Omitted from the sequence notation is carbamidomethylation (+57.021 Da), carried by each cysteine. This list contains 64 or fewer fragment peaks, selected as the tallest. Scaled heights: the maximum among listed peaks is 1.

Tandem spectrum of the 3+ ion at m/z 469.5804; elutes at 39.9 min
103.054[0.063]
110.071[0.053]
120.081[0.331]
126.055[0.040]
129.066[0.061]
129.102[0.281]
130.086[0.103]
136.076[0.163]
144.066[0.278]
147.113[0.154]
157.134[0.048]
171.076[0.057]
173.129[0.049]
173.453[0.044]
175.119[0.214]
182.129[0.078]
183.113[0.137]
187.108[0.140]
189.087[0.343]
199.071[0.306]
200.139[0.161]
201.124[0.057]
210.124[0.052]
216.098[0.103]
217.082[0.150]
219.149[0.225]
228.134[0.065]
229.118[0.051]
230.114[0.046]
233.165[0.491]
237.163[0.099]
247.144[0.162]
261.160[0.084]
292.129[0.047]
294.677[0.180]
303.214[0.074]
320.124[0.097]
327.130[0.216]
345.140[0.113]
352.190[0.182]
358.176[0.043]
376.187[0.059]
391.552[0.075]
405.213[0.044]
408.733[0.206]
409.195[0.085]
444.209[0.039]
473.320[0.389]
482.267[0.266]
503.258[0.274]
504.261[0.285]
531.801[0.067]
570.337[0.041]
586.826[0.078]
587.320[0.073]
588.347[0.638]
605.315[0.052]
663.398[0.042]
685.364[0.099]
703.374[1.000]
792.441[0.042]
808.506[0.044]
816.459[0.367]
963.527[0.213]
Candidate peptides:
- DTQVFIDN(deam)GIKR (prob. 0.99)
Modifications: deamidation on N8
Elemental formula: C61H99N17O21
Theoretical neutral mass: 1405.7201 Da
Explained intensity: 70%
Cleavages seen: 9 of 11
Protein: Glyceraldehyde-3-phosphate dehydrogenase (gapA, A0AA86AL51)
Residues: 106-117
Taxon: Sulfurospirillum multivorans
Neutral mass: 1405.719 Da
Order not shown by the fragments: D1-T2, G9-I10
Interpreted peaks:
103.054[0.063] <none>
110.071[0.053] <none>
120.081[0.331] <immonium F>
126.055[0.040] <none>
129.066[0.061] <none>
129.102[0.281] <none>
130.086[0.103] <none>
136.076[0.163] <none>
144.066[0.278] <none>
147.113[0.154] <none>
157.134[0.048] <none>
171.076[0.057] <none>
173.129[0.049] <none>
173.453[0.044] <none>
175.119[0.214] <y1>
182.129[0.078] <none>
183.113[0.137] <none>
187.108[0.140] <none>
189.087[0.343] <a2>
199.071[0.306] <b2-H2O>
200.139[0.161] <y3-NH3++>
201.124[0.057] <internal-ID-CO>
210.124[0.052] <none>
216.098[0.103] <none>
217.082[0.150] <b2>
219.149[0.225] <internal-VF-CO>
228.134[0.065] <internal-QV>
229.118[0.051] <internal-ID>
230.114[0.046] <internal-TQ>
233.165[0.491] <internal-FI-CO>
237.163[0.099] <y4++>
247.144[0.162] <internal-VF>
261.160[0.084] <internal-FI>
292.129[0.047] <none>
294.677[0.180] <y5++>
303.214[0.074] <y2>
320.124[0.097] <none>
327.130[0.216] <b3-H2O>
345.140[0.113] <b3>
352.190[0.182] <y6++>
358.176[0.043] <none>
376.187[0.059] <internal-FID>
391.552[0.075] <none>
405.213[0.044] <none>
408.733[0.206] <y7++>
409.195[0.085] <none>
444.209[0.039] <b4>
473.320[0.389] <y4>
482.267[0.266] <y8++>
503.258[0.274] <none>
504.261[0.285] <none>
531.801[0.067] <y9++>
570.337[0.041] <none>
586.826[0.078] <y10-H2O++>
587.320[0.073] <y10-NH3++>
588.347[0.638] <y5>
605.315[0.052] <none>
663.398[0.042] <none>
685.364[0.099] <y6-H2O>
703.374[1.000] <y6>
792.441[0.042] <none>
808.506[0.044] <none>
816.459[0.367] <y7>
963.527[0.213] <y8>

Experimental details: Organisms in this study: Sulfurospirillum multivorans and Sulfurospirillum cavolei NBRC 109482. Conditions of this sample: material: cells; extract: crude extract, short SDS gel cleanup. The digesting enzyme was trypsin. Tandem mass spectra were obtained on Orbitrap Fusion by means of HCD fragmentation.